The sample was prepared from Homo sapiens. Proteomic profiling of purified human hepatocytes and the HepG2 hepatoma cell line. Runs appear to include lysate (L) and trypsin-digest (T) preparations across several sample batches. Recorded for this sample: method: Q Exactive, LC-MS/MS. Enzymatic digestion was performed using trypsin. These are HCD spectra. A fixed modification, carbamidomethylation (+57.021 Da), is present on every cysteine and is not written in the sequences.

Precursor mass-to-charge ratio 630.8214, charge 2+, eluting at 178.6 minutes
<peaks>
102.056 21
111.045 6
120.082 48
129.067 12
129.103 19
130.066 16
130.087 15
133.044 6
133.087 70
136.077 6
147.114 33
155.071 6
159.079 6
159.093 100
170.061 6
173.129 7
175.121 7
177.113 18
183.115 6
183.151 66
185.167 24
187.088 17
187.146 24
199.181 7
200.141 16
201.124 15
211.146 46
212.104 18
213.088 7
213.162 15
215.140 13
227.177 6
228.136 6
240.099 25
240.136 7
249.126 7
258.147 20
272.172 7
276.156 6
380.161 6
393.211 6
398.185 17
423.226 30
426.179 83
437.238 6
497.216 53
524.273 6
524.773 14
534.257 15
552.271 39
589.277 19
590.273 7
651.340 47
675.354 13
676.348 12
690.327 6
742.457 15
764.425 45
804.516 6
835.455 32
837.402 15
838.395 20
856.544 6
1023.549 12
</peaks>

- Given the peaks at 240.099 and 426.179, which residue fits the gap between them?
  With a residue mass of 186.079, tryptophan (W) matches the gap of 186.080.

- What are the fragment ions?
  102.056 → imm(E)
120.082 → imm(F)
129.103 → y1-H2O
130.087 → y1-NH3
147.114 → y1
159.093 → imm(W)
185.167 → int LV-CO
212.104 → a2
213.162 → int LV
240.099 → b2
258.147 → y2-H2O
276.156 → y2
398.185 → a3
423.226 → y3
426.179 → b3
497.216 → b4
534.257 → y4-H2O
552.271 → y4
651.340 → y5
764.425 → y6
835.455 → y7

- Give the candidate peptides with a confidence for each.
  [-17.0265]-QQWALVEFEK - almost certain, 99%

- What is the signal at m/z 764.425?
  The peak at m/z 764.425 is the ion y6, which here means the last 6 residues (LVEFEK), charge 1+.

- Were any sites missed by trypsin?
  No site was missed.